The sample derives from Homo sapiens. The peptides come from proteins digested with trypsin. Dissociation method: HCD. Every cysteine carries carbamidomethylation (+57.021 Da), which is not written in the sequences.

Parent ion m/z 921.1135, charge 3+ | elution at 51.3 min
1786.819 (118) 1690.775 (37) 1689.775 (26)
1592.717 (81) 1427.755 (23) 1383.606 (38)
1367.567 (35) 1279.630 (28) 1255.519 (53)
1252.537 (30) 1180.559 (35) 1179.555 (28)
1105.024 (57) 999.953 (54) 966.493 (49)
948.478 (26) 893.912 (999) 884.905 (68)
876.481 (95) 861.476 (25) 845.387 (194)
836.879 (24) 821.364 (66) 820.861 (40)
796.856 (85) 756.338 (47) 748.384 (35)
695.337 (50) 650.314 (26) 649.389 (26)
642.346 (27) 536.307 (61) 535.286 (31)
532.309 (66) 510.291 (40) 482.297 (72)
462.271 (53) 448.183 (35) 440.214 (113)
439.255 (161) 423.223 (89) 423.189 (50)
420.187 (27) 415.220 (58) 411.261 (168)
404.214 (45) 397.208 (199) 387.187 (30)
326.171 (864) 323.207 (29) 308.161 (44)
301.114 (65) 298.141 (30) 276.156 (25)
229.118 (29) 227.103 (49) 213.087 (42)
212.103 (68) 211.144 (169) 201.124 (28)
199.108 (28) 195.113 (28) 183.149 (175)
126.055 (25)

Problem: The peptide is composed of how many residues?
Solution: Residues: 24.

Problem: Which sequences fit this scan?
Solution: [Carbamyl]-APLDIPIPDPPPKDDEMETDKQEK, probability 99%

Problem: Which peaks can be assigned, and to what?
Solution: y15 2+ (893.912) | int. PLD (326.171) | y14 2+ (845.387) | int. PL-CO (183.149) | int. PL (211.144) | int. PLDI (439.255) | y15 (1786.819) | b4 (440.214) | int. PIPD (423.223) | y13 2+ (796.856) | y13 (1592.717) | y15-H2O 2+ (884.905) | b2 (212.103) | y4 (532.309) | int. PLDIP (536.307) | y19 2+ (1105.024) | y17 2+ (999.953) | y3 (404.214) | int. PD (213.087) | y14 13C (1690.775) | y11 (1367.567) | y6 (748.384) | b5-H2O (535.286) | y10 (1252.537) | y3-NH3 (387.187) | int. LD (229.118) | int. PPK (323.207) | int. PP (195.113) | b21 2+ (1179.555) | int. LD-CO (201.124) | y14 (1689.775) | int. PLDIPI (649.389) | int. PPPKDD (650.314) | y2 (276.156) | y14-NH3 2+ (836.879)

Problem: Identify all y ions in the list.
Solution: y2, y3, y4, y6, y10, y11, y13, y14, y15, y17 and y19.

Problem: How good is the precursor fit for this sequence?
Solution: Calculated m/z 921.1127 implies an error of +0.8 ppm.

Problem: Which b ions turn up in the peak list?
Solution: b2, b4 and b21.